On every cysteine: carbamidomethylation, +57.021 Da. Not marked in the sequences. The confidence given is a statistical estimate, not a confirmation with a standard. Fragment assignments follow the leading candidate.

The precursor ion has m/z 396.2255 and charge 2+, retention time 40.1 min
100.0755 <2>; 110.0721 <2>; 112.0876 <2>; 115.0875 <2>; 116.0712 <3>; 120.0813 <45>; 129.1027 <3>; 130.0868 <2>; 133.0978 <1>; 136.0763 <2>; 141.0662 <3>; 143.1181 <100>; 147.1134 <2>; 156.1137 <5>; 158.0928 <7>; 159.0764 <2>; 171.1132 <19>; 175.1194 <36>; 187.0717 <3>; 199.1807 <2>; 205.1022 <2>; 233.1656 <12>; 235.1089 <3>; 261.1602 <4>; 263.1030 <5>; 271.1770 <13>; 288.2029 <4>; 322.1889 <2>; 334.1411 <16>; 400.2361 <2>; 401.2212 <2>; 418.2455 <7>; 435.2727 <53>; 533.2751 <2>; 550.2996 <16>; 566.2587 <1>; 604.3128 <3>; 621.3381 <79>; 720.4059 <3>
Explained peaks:
immonium R-NH3 112.09
immonium F 120.08
a2 143.12
y1-NH3 158.09
internal-AD-CO 159.08
b2 171.11
y1 175.12
internal-AD 187.07
internal-FI-CO 233.17
internal-DF-CO 235.11
internal-FI 261.16
internal-DF 263.10
y2-NH3 271.18
y2 288.20
internal-ADF 334.14
y3-NH3 418.25
y3 435.27
y4-NH3 533.28
y4 550.30
y5-NH3 604.31
y5 621.34
y6 720.41
Peptide call: AVADFIR
ID confidence: 0.99
Elemental formula: C36H58N10O10; Calculated mass: 790.4337 Da; Mass error: +3.4 ppm; Share of listed intensity explained: 92%; Bond coverage: 6 of 6; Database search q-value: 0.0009; From protein: Endonuclease/exonuclease/phosphatase domain-containing protein (HMPREF9195_01522, A0AA87NLS0); Protein positions: 241-247; Residues whose order the peaks leave open: none

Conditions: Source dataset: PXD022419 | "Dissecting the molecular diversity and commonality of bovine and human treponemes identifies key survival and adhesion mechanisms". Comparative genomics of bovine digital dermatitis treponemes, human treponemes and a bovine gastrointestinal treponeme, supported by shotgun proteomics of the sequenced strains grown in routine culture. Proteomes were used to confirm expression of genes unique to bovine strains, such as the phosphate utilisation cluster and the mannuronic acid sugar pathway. Experimental condition: material: cell pellet. The digesting enzyme was trypsin. Instrument used: Q Exactive.